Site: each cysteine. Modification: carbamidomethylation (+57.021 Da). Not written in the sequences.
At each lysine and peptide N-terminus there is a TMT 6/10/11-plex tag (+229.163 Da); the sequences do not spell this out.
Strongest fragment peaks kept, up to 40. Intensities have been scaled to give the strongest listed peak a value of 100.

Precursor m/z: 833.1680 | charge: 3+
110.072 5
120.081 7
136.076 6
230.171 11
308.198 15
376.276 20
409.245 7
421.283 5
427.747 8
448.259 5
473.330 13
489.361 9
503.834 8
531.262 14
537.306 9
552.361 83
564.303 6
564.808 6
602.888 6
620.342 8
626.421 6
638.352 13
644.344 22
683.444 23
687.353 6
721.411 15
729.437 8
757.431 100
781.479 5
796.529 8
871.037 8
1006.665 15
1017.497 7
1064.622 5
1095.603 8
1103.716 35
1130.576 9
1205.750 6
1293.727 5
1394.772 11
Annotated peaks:
H immonium 110.072
tag ion 230.171
internal IPP 308.198
y1 376.276
internal PPLT 409.245
internal IIPP 421.283
y2 489.361
y7(2+) 503.834
b3 531.262
internal PPLTGA 537.306
y8(2+) 552.361
y9(2+) 602.888
y3 626.421
b4 644.344
y4 683.444
a5 729.437
b5 757.431
y5 796.529
y15(2+) 871.037
y7 1006.665
b8 1064.622
y8 1103.716
b11 1293.727
b12 1394.772
Leading candidate: EGDIIPPLTGATPPLIGHLK - 99%
Elemental formula: C110[13C]8H195N25[15N]2O31; Intensity explained: 77%; Bonds covered: 12 of 19; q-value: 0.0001; Neutral mass: 2496.482 Da; Residues whose order the peaks leave open: E1-D3, P6-L8, T9-A11, P14-L15

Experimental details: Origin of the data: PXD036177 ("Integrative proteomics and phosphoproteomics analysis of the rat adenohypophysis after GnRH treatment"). Biological source: Rattus norvegicus. The sample: material: adenohypophysis; multiplexed conditions: negative control and GnRH (gonadorelin) treated. The sample was digested using trypsin. Fragmentation: HCD; instrument: Q Exactive HF.